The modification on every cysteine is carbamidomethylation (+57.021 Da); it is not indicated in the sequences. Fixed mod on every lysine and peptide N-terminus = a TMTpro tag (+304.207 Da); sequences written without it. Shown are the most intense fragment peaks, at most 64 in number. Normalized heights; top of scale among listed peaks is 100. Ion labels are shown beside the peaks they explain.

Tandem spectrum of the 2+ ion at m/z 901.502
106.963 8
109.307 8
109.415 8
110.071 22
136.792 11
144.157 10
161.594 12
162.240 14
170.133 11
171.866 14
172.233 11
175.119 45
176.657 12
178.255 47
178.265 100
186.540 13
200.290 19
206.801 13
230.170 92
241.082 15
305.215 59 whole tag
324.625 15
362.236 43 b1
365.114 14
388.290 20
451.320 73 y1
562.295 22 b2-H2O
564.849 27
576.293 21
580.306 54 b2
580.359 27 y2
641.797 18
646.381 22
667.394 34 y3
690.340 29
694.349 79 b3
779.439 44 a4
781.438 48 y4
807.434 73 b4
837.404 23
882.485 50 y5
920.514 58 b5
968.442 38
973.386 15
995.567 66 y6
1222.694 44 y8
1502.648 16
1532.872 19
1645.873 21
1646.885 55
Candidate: GW[+31.9898]NILTNSEK (90%)
Theoretical neutral mass: 1800.9867 Da; Backbone bonds with an ion: 9 of 9; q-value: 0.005; Taxon: Mus musculus; Order not shown by the fragments: none

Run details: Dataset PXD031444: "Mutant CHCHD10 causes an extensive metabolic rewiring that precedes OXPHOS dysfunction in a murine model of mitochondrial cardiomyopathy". Sample species: Mus musculus. Experimental condition: material: heart. Digested with trypsin. Instrument and fragmentation method: Orbitrap Fusion Lumos, HCD.